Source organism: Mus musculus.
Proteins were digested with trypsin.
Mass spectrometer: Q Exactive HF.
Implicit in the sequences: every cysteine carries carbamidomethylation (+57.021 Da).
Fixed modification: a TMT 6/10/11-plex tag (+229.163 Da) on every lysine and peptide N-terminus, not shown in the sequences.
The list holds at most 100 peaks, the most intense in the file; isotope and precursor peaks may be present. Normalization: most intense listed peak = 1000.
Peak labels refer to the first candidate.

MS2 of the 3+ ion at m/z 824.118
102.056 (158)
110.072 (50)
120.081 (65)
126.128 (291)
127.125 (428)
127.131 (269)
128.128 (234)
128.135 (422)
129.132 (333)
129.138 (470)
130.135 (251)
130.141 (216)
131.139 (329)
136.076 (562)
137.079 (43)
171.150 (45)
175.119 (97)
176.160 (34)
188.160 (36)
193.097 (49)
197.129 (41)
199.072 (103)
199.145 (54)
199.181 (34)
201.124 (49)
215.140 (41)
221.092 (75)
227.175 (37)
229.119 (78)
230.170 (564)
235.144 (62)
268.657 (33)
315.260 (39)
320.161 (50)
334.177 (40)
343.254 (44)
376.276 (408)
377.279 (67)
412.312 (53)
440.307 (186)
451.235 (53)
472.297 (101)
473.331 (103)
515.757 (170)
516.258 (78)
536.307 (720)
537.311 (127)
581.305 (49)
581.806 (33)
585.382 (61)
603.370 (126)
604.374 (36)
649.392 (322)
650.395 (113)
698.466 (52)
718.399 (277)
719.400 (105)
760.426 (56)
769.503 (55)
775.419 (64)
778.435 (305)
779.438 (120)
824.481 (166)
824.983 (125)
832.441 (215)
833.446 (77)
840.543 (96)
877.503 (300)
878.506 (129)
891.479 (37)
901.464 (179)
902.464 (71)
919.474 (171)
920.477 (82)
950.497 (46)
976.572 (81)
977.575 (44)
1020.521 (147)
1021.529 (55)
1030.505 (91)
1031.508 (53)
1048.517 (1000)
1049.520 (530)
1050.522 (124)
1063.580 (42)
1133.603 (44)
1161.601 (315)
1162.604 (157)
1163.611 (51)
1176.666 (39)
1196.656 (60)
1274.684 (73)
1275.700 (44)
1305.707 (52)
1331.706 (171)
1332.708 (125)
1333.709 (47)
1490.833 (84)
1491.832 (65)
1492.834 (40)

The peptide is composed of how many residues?
Residues: 18.

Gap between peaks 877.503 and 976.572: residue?
For a gap of 99.069, the match is valine (V), with residue mass 99.068.

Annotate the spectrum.
376.276: y1+
536.307: y2+
268.657: y2++
649.392: y3+
778.435: y4+
877.503: y5+
976.572: y6+
1196.656: y8+
440.307: b2+
603.370: b3+
718.399: b4+
775.419: b5+
832.441: b6+
919.474: b7+
1048.517: b8+
1161.601: b9+
1274.684: b10+
1331.706: b11+
760.426: y4-H2O+
901.464: b7-H2O+
1030.505: b8-H2O+
412.312: a2+
891.479: a7+
1020.521: a8+
1133.603: a9+
171.150: internal VV-CO
193.097: internal GY-CO
199.145: internal VV
199.181: internal IL-CO
201.124: internal VE-CO
221.092: internal GY
227.175: internal IL
229.119: internal VE
320.161: internal GYV
334.177: internal LGY
102.056: immonium E
136.076: immonium Y
230.170: cleaved tag
126.128: tag reporter
127.125: tag reporter
127.131: tag reporter
128.128: tag reporter
128.135: tag reporter
129.132: tag reporter
129.138: tag reporter
130.135: tag reporter
130.141: tag reporter
131.139: tag reporter
137.079: immonium Y iso1
377.279: y1+ iso1
537.311: y2+ iso1
604.374: b3+ iso1
650.395: y3+ iso1
719.400: b4+ iso1
779.438: y4+ iso1
833.446: b6+ iso1
878.506: y5+ iso1
902.464: b7-H2O+ iso1
920.477: b7+ iso1
977.575: y6+ iso1
1021.529: a8+ iso1
1031.508: b8-H2O+ iso1
1049.520: b8+ iso1
1050.522: b8+ iso2
1162.604: b9+ iso1
1163.611: b9+ iso2
1332.708: b11+ iso1
1333.709: b11+ iso2

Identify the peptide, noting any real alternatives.
PIYDGGSEILGYVVEICK
Match confidence: 0.99